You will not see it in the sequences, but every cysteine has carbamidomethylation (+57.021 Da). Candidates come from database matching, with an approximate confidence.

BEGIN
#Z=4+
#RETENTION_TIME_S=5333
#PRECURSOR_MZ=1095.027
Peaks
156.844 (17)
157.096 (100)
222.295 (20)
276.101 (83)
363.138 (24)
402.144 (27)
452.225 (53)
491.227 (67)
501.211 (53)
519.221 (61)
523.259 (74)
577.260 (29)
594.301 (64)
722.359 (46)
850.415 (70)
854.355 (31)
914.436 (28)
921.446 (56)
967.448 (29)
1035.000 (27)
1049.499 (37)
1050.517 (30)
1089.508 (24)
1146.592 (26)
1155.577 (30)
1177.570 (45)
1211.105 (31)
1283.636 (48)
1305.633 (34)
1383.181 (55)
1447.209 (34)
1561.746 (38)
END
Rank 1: (carb)-TMSGVPTNTYYNLQAQQQLQLQHQQQQQQAQQAAGGYR
ID confidence: 30%
Observed mass: 4376.079 Da
Annotation: 157.096 int(GV); 276.101 b2; 363.138 b3; 402.144 b4-H2O; 452.225 y4; 491.227 a5; 501.211 b5-H2O; 519.221 b5; 523.259 y5; 577.260 int(PTNTY); 594.301 y6; 722.359 y7; 850.415 y8; 921.446 y9; 1049.499 y10; 1177.570 y11; 1305.633 y12; 1561.746 y14

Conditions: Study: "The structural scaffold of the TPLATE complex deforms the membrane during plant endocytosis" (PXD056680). Taxonomy: Arabidopsis thaliana. The study determines the structure and flexibility of the plant TPLATE endocytic complex by integrative structural approaches including crosslinking mass spectrometry. Protease used: trypsin.